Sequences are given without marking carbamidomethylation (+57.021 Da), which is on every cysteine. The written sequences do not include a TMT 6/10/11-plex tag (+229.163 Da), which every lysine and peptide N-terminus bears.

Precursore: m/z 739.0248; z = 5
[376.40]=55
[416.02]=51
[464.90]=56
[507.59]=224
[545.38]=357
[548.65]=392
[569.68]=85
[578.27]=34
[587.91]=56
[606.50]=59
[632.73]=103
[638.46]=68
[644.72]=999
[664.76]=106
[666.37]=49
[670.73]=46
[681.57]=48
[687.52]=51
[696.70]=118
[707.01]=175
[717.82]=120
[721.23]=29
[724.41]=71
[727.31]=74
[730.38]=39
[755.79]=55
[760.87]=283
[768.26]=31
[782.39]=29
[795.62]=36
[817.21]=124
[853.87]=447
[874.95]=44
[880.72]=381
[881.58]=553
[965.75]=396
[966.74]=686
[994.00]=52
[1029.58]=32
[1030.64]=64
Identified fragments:
* 376.40 = y1
* 853.87 = y14²⁺
* 569.68 = y14³⁺
* 965.75 = y16²⁺
* 644.72 = y16³⁺
* 548.65 = b6²⁺
* 632.73 = b8²⁺
* 696.70 = b9²⁺
* 817.21 = b11²⁺
Proposed sequence: NKEPPAPAQQLQPQPVAVQGPEPARVEK - 99%
Molecular formula: C156[13C]12H275N42[15N]3O47
Cleavages seen: 7 of 27
Taxon: Homo sapiens
Residues the ladder does not order: N1-A6, P7-A8, Q10-L11, P13-Q14, P15-E27

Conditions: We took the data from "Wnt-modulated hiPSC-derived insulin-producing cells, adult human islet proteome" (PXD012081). The sample was sourced from Homo sapiens. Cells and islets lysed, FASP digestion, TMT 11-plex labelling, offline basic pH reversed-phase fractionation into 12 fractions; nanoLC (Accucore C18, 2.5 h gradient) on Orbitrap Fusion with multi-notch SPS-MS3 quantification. Experimental condition: run type: fraction series; material: hiPSC-derived pancreatic endocrine cells and adult pancreatic islets (mixed in TMT pool); extract: basic pH reversed-phase peptide fraction. The digesting enzyme was trypsin. Mass spectrometer Orbitrap Fusion, fragmentation CID. Fragment m/z values are accurate only to about 0.5.